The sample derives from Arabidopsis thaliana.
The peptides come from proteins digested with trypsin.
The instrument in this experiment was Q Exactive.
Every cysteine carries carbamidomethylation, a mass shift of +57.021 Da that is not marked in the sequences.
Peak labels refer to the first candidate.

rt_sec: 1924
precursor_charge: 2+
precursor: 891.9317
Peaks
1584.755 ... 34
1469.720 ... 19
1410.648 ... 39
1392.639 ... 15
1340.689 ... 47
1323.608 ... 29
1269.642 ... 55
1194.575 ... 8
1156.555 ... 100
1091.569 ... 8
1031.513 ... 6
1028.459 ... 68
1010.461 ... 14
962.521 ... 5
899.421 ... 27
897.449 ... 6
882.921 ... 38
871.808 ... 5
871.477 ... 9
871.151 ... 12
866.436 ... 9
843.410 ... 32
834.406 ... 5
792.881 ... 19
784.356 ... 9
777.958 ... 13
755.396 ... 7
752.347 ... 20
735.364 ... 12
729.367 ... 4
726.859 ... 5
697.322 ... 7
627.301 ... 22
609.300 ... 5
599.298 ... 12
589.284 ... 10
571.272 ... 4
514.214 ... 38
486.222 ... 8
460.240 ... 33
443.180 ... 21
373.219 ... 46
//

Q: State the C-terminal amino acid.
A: The residue is lysine (K).

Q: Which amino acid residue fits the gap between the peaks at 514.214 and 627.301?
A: They sit 113.087 apart, and that matches leucine or isoleucine (L/I) (residue mass 113.084).

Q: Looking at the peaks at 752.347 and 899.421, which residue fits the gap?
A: The gap amounts to 147.074; the matching residue is phenylalanine (F) at residue mass 147.068.

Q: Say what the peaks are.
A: 460.24 [y4+] | 589.28 [y5+ +E] | 752.35 [y6+ +Y] | 899.42 [y7+ +F] | 1028.46 [y8+ +E] | 1156.56 [y9+ +K] | 1269.64 [y10+ +L] | 1340.69 [y11+ +A] | 1469.72 [y12+ +E] | 735.36 [y12++] | 1584.76 [y13+ +D] | 792.88 [y13++] | 843.41 [y14++ +T] | 443.18 [b4+] | 514.21 [b5+ +A] | 627.30 [b6+ +L] | 755.40 [b7+ +K] | 1031.51 [b9+ +EF] | 1194.58 [b10+ +Y] | 1323.61 [b11+ +E] | 1410.65 [b12+ +S] | 571.27 [y5-H2O+] | 1010.46 [y8-H2O+] | 726.86 [y12-NH3++] | 784.36 [y13-NH3++] | 834.41 [y14-H2O++] | 866.44 [b8-H2O+] | 1392.64 [b12-H2O+] | 697.32 [b12-NH3++] | 486.22 [a5+] | 882.92 [prec-H2O++]

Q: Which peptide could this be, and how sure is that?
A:
#1 PTDEALKEFYESPEK - 0.99

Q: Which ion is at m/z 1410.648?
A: m/z 1410.648 is due to b12+, that is, the first 12 residues (PTDEALKEFYES), charge 1+.